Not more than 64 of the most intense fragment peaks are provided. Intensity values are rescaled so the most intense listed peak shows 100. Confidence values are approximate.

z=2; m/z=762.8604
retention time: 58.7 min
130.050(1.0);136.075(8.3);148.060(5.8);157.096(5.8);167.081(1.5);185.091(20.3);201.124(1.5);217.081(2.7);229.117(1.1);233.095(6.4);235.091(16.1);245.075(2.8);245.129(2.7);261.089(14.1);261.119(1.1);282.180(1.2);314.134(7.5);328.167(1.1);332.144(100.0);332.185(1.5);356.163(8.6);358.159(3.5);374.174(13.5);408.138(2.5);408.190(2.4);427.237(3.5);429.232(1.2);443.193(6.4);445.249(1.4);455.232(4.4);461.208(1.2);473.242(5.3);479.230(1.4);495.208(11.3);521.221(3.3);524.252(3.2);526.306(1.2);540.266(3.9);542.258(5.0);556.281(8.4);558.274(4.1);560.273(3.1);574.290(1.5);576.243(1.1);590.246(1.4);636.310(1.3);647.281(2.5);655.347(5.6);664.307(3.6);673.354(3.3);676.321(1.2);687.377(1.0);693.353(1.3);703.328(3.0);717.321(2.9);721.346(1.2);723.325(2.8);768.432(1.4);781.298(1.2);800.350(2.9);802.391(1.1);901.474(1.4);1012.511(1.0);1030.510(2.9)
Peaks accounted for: 130.050: y1-H2O, 136.075: immonium Y, 148.060: y1, 157.096: internal PS-CO, 167.081: internal PS-H2O, 185.091: internal PS, 201.124: internal SI, 217.081: y2-H2O, 229.117: internal LD, 233.095: a2, 235.091: y2, 245.075: internal DE, 245.129: internal ML, 261.089: b2, 314.134: y3-H2O, 332.144: y3, 356.163: b3-H2O, 358.159: internal LDE, 374.174: b3, 408.138: internal DEY, 429.232: internal SILD, 445.249: a4, 455.232: b4-H2O, 473.242: b4, 495.208: y4, 521.221: internal LDEY, 542.258: b5-H2O, 560.273: b5, 655.347: b6-H2O, 673.354: b6, 768.432: b7-H2O, 901.474: b8, 1030.510: b9
Hits:
* EMLVSILDEYPSE | 99%
Modifications: none | Elemental formula: C67H105N13O25S | Theoretical neutral mass: 1523.7065 Da | Precursor error: -0.2 ppm | Matched intensity: 79% | Backbone bonds with an ion: 10 of 12 | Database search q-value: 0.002 | Neutral mass: 1523.706 Da | Order not shown by the fragments: E1-M2, L7-D8

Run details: Fragmentation was done with HCD.